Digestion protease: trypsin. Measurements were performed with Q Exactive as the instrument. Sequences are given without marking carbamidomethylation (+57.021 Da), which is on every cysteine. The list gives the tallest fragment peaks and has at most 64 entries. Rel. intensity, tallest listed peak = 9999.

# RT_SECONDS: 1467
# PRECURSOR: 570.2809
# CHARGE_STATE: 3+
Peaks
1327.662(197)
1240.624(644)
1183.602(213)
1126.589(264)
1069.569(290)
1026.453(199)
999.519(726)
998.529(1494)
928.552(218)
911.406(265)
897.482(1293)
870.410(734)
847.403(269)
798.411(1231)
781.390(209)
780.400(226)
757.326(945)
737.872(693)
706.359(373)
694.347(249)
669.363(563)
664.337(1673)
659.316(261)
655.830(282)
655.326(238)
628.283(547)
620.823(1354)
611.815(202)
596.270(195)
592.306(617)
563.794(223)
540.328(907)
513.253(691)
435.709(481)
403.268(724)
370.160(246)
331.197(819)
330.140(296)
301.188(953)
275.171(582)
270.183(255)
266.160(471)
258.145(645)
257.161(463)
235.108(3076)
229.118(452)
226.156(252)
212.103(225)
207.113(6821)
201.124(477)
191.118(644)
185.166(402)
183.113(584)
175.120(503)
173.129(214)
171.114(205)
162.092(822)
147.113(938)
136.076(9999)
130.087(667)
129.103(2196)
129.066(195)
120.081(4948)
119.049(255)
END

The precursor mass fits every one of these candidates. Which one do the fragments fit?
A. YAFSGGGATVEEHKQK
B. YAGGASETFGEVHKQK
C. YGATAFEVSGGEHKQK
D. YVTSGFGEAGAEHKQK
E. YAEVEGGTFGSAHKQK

YAFSGGGATVEEHKQK, labeled A.

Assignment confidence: almost certain
Interpreted peaks: 147.113: y1+ +K, 275.171: y2+ +Q, 403.268: y3+ +K, 540.328: y4+ +H, 669.363: y5+ +E, 798.411: y6+ +E, 897.482: y7+ +V, 998.529: y8+ +T, 1069.569: y9+ +A, 1126.589: y10+ +G, 563.794: y10++, 1183.602: y11+ +G, 592.306: y11++, 1240.624: y12+ +G, 620.823: y12++, 1327.662: y13+ +S, 664.337: y13++, 737.872: y14++ +F, 235.108: b2+ +YA, 129.103: y1-H2O+, 130.087: y1-NH3+, 257.161: y2-H2O+, 258.145: y2-NH3+, 780.400: y6-H2O+, 781.390: y6-NH3+, 611.815: y12-H2O++, 655.326: y13-H2O++, 655.830: y13-NH3++, 207.113: a2+, 129.066: internal GA, 173.129: internal TV-CO, 183.113: internal TV-H2O, 201.124: internal TV, 229.118: internal VE, 266.160: internal HK, 120.081: F immonium, 136.076: Y immonium
Looks chimeric with: LGVIEDHSNR [z=2] - 171.114: b2+, 175.120: y1+, 270.183: b3+, 513.253: y4+, 628.283: y5+, 757.326: y6+, 870.410: y7+